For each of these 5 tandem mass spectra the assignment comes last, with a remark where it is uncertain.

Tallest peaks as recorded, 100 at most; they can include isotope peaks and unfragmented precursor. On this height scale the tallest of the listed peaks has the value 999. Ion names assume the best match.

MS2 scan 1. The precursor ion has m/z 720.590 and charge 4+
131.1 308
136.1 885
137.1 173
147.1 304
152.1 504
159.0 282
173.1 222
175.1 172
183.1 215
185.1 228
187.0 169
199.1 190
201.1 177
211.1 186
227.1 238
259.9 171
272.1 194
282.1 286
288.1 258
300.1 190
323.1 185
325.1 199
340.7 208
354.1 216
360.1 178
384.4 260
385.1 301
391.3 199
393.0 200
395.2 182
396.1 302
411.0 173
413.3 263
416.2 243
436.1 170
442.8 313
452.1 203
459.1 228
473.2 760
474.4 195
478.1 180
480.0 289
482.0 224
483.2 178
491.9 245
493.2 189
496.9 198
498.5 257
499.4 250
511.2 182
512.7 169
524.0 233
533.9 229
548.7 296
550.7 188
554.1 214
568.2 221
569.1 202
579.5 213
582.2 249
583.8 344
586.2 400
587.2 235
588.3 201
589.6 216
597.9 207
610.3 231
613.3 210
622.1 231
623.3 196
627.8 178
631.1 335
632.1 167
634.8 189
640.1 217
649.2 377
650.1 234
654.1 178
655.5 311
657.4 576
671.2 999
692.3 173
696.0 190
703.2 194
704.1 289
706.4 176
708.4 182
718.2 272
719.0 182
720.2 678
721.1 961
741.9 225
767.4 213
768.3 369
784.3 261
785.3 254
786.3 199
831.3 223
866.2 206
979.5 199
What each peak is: nothing assigned
Suggested sequence: unidentified

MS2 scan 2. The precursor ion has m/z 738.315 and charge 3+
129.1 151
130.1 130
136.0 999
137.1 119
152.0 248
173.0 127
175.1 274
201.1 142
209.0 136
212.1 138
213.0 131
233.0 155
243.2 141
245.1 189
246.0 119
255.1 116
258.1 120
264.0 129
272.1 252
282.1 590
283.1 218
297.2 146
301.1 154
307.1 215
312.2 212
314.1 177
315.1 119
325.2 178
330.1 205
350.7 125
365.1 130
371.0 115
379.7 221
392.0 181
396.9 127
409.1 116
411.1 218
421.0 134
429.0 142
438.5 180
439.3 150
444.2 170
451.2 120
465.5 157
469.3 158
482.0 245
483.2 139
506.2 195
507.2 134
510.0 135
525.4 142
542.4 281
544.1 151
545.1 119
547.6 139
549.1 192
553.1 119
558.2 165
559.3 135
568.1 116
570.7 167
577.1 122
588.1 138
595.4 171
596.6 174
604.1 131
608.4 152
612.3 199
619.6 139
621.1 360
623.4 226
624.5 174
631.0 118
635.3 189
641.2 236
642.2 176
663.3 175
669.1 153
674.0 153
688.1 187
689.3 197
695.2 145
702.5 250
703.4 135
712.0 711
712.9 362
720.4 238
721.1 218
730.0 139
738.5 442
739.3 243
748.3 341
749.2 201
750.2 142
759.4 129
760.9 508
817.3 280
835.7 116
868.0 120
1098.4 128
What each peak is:
* 136.0 = imm. Y
* 175.1 = y1
* 282.1 = b3-H3PO4
* 411.1 = b4-H3PO4
* 482.0 = b5-H3PO4
* 712.0 = y14-H3PO4²⁺ or y13²⁺
* 748.3 = y6
* 760.9 = y14²⁺
* 817.3 = y15²⁺ or y7-H3PO4
Suggested sequence: S[+79.9663]PDEALPGGLGSHS[+79.9663]PYALER
Reliability: 65%
Competing matches: S[+79.9663]PDEALPGGLGS[+79.9663]HSPYALER [35%]
Positional isomers that this scan does not fully resolve.

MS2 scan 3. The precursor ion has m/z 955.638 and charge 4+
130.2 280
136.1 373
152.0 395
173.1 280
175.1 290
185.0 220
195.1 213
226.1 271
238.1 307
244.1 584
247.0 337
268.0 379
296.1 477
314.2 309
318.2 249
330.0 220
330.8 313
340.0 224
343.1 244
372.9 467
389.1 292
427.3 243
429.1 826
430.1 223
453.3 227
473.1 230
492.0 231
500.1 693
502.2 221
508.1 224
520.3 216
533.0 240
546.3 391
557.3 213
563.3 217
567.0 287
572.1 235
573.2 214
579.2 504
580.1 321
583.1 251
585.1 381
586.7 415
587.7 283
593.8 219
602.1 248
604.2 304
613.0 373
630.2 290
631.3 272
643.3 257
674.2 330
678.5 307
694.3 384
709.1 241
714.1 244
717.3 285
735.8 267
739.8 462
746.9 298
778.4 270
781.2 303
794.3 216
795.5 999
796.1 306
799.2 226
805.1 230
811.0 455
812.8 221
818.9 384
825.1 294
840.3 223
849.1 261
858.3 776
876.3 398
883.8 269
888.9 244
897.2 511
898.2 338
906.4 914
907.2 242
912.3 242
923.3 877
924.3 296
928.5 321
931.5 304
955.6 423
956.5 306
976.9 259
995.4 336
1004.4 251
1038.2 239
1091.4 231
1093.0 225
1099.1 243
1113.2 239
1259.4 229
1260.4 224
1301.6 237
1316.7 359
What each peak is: nothing assigned
Suggested sequence: unidentified

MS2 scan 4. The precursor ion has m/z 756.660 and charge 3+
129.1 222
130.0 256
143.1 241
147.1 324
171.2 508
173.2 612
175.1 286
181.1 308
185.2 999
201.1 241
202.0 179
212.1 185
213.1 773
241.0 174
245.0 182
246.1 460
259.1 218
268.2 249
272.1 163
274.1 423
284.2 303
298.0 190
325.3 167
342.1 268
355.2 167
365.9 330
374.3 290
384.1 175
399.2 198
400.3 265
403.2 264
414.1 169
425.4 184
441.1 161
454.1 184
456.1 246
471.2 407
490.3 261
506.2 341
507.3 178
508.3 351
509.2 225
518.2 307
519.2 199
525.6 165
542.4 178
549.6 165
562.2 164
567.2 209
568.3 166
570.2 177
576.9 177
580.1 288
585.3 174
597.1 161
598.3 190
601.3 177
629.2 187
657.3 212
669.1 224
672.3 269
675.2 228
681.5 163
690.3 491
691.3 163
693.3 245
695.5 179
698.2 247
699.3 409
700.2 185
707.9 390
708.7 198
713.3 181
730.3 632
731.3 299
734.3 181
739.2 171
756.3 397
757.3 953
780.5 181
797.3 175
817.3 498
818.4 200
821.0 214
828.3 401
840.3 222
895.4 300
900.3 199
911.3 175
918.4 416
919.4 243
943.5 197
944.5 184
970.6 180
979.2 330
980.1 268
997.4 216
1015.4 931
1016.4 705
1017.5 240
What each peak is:
* 175.1 = y1
* 201.1 = b2
* 274.1 = y2
* 384.1 = b4-H3PO4
* 403.2 = y3
* 454.1 = a4
* 471.2 = b5-H3PO4
* 508.3 = y9²⁺
* 518.2 = y4
* 576.9 = b11²⁺
* 713.3 = y6-NH3
* 730.3 = y6
* 731.3 = y6 13C
* 817.3 = y7
* 900.3 = y8-H2O
* 918.4 = y8
* 919.4 = y8 13C
* 997.4 = b10-H3PO4 or y9-H2O
* 1015.4 = y9
* 1016.4 = y9 13C
Suggested sequence: SLS[+79.9663]NSNPDISGTPTSPDDEVR
Reliability: 40%
Competing matches: SLSNS[+79.9663]NPDISGTPTSPDDEVR [30%]; S[+79.9663]LSNSNPDISGTPTSPDDEVR [15%]; SLSNSNPDISGT[+79.9663]PTSPDDEVR [10%]
Positional isomers that this scan does not fully resolve.

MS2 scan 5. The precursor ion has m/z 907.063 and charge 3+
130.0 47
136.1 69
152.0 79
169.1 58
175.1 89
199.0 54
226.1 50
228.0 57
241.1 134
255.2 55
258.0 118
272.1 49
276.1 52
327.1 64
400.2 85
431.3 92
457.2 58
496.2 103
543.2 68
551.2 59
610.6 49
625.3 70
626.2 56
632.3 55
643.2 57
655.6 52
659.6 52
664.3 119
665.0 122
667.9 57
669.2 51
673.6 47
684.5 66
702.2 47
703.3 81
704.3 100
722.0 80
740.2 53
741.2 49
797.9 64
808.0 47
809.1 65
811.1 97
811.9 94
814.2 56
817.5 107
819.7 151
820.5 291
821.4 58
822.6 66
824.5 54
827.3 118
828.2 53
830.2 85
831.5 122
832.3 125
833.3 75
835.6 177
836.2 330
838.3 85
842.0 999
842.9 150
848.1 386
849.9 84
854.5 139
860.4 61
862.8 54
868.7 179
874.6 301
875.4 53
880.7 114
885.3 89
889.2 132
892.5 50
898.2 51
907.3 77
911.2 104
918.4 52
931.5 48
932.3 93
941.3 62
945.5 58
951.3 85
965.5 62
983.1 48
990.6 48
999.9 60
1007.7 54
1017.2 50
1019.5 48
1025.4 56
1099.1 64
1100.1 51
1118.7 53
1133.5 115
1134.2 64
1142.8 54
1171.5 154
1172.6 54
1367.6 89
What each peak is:
* 175.1 = y1
* 241.1 = b2-NH3
* 258.0 = b2
* 276.1 = y2
* 327.1 = b3-H3PO4
* 632.3 = y6
* 664.3 = y12²⁺
* 703.3 = y7
* 740.2 = b5
* 819.7 = y15²⁺
* 827.3 = b6
* 828.2 = b6 13C
* 832.3 = y8
* 833.3 = y8 13C
* 854.5 = y16-H3PO4²⁺
* 874.6 = precursor-H3PO4³⁺
* 945.5 = y9
* 1099.1 = y20-H3PO4²⁺
* 1171.5 = y11
* 1172.6 = y11 13C
Suggested sequence: TRS[+79.9663]WESSS[+79.9663]PVDRPELEAASPTTR
Reliability: 75%
Competing matches: TRS[+79.9663]WESS[+79.9663]SPVDRPELEAASPTTR [10%]; TRS[+79.9663]WES[+79.9663]SSPVDRPELEAASPTTR [5%]
Positional isomers that this scan does not fully resolve.

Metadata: Organism of origin: Mus musculus. Cell lysates in-gel digested with trypsin or in-solution digested with sequential TiO2/Fe-NTA phosphopeptide enrichment (n=3 per group); nanoLC-ESI-MS/MS positive mode on Orbitrap Fusion Lumos; Mascot/Scaffold search, Progenesis label-free quantification. MS instrument: Orbitrap Fusion Lumos. Low-resolution MS/MS; allow 0.5 m/z on fragment masses.